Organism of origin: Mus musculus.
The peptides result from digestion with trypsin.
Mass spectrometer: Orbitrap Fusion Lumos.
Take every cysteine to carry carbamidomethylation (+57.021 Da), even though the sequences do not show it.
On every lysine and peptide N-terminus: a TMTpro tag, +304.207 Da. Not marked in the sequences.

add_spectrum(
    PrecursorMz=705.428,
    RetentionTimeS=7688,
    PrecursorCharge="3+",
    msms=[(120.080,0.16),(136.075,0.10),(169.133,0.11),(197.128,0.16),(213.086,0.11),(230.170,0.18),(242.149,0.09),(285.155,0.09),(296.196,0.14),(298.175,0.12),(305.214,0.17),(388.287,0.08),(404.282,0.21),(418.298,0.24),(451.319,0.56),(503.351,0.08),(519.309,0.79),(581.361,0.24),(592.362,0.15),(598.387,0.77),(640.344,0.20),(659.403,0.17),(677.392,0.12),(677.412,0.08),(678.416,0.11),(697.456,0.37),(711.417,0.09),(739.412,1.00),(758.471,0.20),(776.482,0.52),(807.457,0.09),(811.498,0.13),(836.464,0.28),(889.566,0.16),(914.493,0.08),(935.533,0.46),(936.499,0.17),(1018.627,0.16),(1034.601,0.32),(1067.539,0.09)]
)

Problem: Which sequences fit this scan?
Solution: MFGVPVVVAVNVFK
P(correct): 99%

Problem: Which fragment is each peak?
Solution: y1 = 451.319 | y2 = 598.387 | y3 = 697.456 | y4 = 811.498 | b3 = 640.344 | b4 = 739.412 | b5 = 836.464 | b6 = 935.533 | b7 = 1034.601 | y2-NH3 = 581.361 | a4 = 711.417 | int. VP-CO = 169.133 | int. VP = 197.128 | int. AVN = 285.155 | int. VPV = 296.196 | F immonium = 120.080 | cleaved tag = 305.214

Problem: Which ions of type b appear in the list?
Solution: b3, b4, b5, b6 and b7.

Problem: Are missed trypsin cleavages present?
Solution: No missed cleavages.